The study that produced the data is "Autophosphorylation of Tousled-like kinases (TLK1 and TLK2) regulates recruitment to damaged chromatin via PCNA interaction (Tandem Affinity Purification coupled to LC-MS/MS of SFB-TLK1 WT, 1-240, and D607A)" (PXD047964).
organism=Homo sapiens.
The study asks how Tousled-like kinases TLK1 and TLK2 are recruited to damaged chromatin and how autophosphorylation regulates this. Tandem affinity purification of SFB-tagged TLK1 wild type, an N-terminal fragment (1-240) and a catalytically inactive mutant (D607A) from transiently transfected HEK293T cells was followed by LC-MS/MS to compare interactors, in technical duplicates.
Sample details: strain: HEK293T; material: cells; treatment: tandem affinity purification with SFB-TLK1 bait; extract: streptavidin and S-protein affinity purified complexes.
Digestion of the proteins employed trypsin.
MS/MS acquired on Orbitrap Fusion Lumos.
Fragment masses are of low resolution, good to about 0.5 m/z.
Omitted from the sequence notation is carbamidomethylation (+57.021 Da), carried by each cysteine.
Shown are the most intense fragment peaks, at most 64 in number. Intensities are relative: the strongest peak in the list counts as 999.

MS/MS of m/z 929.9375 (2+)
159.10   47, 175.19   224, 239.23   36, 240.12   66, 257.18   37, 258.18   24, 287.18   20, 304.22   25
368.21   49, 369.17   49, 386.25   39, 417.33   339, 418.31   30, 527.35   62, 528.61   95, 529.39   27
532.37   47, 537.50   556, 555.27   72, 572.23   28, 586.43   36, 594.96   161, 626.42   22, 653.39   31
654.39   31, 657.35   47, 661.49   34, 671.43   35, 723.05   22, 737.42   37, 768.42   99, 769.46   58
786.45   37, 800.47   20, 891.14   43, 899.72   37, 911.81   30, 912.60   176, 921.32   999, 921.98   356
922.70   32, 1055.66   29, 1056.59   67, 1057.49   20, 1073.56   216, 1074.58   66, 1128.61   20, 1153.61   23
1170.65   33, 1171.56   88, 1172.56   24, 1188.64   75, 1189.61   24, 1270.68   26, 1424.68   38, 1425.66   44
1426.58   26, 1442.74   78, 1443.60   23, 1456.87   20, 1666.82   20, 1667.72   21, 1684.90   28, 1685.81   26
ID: QQEWVN(deam)QQREDIER
How sure: 99%
Mods: deamidation on N6; Calculated monoisotopic mass: 1857.8606 Da; Precursor error: -0.1 ppm; Precursor neutral mass: 1857.860 Da; Order not shown by the fragments: Q7-R9
Labelled peaks: W immonium at 159.10; y1 at 175.19; b2-H2O at 239.23; b2-NH3 at 240.12; b2 at 257.18; y2-NH3 at 287.18; y2 at 304.22; b3-H2O at 368.21; b3 at 386.25; y3 at 417.33; y3 13C at 418.31; y8-H2O++ at 528.61; y4 at 532.37; y8++ at 537.50; b4-NH3 at 555.27; b4 at 572.23; y9++ at 594.96; b5-H2O at 653.39; b5-NH3 at 654.39; y5 at 661.49; b5 at 671.43; y11++ at 737.42; b6-H2O at 768.42; b6 at 786.45; y6-NH3 at 800.47; precursor-H2O++ at 921.32; y8-H2O at 1055.66; y8-NH3 at 1056.59; y8-NH3 13C at 1057.49; y8 at 1073.56; y8 13C at 1074.58; y9-NH3 at 1171.56; y9-NH3 13C at 1172.56; y9 at 1188.64; y9 13C at 1189.61; y10-NH3 at 1270.68; b11-H2O at 1424.68; b11-NH3 at 1425.66; b11-NH3 13C at 1426.58; b11 at 1442.74; b11 13C at 1443.60; b13-H2O at 1666.82; b13 at 1684.90; b13 13C at 1685.81